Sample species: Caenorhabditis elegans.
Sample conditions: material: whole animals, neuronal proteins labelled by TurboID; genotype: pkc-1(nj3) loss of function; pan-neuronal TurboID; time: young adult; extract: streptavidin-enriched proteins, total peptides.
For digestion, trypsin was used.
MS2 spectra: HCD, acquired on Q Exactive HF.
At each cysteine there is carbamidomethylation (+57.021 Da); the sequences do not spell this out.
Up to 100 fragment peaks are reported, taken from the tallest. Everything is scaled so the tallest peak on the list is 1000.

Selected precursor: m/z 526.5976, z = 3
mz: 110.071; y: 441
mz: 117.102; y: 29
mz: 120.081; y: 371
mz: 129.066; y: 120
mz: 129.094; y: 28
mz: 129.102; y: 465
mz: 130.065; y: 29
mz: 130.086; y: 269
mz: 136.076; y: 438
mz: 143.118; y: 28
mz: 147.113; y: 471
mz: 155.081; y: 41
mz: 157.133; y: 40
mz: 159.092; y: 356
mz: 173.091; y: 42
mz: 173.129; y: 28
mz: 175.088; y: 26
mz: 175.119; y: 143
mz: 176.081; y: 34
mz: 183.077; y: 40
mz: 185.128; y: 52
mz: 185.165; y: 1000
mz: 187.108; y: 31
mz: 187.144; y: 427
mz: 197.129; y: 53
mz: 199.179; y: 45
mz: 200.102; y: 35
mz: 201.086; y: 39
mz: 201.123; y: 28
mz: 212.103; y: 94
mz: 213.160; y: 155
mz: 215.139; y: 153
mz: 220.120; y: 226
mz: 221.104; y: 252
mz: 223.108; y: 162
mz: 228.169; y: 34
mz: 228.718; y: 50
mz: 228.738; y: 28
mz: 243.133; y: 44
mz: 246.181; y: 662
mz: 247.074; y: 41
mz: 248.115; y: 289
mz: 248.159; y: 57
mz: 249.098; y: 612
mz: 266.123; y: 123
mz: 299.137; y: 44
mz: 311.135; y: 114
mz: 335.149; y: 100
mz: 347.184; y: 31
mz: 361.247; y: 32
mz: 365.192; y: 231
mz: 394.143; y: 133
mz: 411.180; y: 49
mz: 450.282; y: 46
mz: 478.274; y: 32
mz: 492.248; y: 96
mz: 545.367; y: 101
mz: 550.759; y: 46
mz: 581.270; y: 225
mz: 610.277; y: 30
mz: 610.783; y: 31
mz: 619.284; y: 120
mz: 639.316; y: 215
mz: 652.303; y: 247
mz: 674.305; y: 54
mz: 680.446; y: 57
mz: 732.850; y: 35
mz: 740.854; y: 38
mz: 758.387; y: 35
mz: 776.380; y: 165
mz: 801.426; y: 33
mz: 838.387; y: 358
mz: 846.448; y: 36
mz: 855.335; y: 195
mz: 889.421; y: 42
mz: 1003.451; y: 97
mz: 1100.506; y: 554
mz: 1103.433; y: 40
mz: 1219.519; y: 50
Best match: LVQHPNSYFMDVK (confident)
Modified residues: none | Intensity explained: 54% | Bond coverage: 9 of 12 | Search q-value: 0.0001 | From protein: Small ribosomal subunit protein eS27 (rps-27, Q9TXP0) | Position in protein: 24-36 | Organism: Caenorhabditis elegans | Observed mass: 1576.771 Da | Residues the ladder does not order: N6-Y8, M10-D11
Fragment ions: 110.071 imm H, 120.081 imm F, 129.102 y1-H2O, 130.086 y1-NH3, 136.076 imm Y, 147.113 y1, 185.165 a2, 212.103 internal PN, 213.160 b2, 228.169 y2-H2O, 246.181 y2, 247.074 internal MD, 266.123 internal QH, 299.137 internal PNS, 365.192 internal VQH, 394.143 internal FMD, 450.282 a4, 478.274 b4, 492.248 y4, 550.759 y9++, 610.277 y10-H2O++, 610.783 y10-H2O++ isotope, 619.284 y10++, 639.316 y5, 674.305 y11-H2O++, 732.850 y12++, 758.387 b7-H2O, 1003.451 y8, 1100.506 y9